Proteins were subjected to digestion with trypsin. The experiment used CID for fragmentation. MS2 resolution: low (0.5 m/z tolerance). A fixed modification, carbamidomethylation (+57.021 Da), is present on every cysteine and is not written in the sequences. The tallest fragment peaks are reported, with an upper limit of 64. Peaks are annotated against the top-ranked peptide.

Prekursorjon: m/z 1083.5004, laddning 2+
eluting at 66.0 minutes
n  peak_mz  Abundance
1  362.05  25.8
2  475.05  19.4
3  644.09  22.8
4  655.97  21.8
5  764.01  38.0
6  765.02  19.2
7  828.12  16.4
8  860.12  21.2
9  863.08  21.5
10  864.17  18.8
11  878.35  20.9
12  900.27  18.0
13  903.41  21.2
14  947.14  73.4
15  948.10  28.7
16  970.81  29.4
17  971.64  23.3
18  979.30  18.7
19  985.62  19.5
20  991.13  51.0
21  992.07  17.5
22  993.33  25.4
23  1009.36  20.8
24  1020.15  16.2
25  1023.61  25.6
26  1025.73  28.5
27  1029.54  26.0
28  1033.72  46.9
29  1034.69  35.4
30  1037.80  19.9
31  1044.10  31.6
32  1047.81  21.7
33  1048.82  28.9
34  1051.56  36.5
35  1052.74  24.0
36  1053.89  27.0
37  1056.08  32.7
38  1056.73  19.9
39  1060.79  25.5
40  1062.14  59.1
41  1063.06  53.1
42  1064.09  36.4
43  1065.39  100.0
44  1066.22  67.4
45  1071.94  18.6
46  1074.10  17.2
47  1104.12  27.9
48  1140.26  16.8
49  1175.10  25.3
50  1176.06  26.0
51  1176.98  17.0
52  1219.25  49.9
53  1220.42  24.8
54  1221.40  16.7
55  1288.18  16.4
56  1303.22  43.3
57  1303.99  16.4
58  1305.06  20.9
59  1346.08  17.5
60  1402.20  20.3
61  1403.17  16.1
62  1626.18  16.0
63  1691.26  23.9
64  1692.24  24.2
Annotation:
b4+: 475.05
y5+: 655.97
b7+: 764.01
b7+ isotope: 765.02
y7+: 860.12
b8+: 863.08
y8+: 947.14
y8+ isotope: 948.10
b9+: 991.13
b9+ isotope: 992.07
y9+: 1062.14
prec-H2O++: 1074.10
b10+: 1104.12
y10+: 1175.10
b11+: 1219.25
b11+ isotope: 1220.42
y11+: 1303.22
y12+: 1402.20
y12+ isotope: 1403.17
Proposed peptide: (pyro)-QIHLSSDVQIDSGFSAYCR
P(correct): 0.99
Lower-ranked matches: none found
Modified residues: cyclisation to pyroglutamate on the N-terminus; Calculated mass: 2164.9848 Da; Precursor mass error: +0.7 ppm; Bonds covered: 8 of 18; Measured neutral mass: 2164.986 Da